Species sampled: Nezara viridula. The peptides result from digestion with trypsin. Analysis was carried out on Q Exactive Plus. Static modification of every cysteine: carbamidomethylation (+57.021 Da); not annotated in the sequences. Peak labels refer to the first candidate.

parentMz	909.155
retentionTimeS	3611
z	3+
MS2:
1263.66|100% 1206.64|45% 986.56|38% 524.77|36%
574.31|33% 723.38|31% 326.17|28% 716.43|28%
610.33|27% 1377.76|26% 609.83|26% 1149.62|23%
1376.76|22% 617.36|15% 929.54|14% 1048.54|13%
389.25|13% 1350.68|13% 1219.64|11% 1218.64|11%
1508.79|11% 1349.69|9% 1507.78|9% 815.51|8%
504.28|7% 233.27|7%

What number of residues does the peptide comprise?
It contains 26 residues.

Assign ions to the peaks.
| m/z | ion |
|---|---|
| 1263.66 | y12 |
| 1206.64 | y11 |
| 986.56 | y9 |
| 524.77 | b10 2+ |
| 574.31 | b11 2+ |
| 723.38 | b7 |
| 326.17 | internal PLD |
| 716.43 | y6 |
| 610.33 | b12 2+ iso1 |
| 1377.76 | y13 iso1 |
| 609.83 | b12 2+ |
| 1149.62 | y10 |
| 1376.76 | y13 |
| 617.36 | y5 |
| 929.54 | y8 |
| 1048.54 | b10 |
| 389.25 | y3 |
| 1219.64 | b12 iso1 |
| 1218.64 | b12 |
| 1508.79 | y14 iso1 |
| 1349.69 | b13 |
| 1507.78 | y14 |
| 815.51 | y7 |
| 504.28 | y4 |

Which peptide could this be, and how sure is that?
{"IHATSVNPLDVAMIGGYGNVVLDTLR": "90%"}

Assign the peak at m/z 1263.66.
m/z 1263.66 is due to y12, that is, the last 12 residues (GGYGNVVLDTLR), charge 1+.

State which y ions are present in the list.
y3, y4, y5, y6, y7, y8, y9, y10, y11, y12, y13 and y14.

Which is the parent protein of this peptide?
Enoyl reductase (ER) domain-containing protein (NEZAVI_LOCUS2658, A0A9P0GXR1), residues 61 to 86.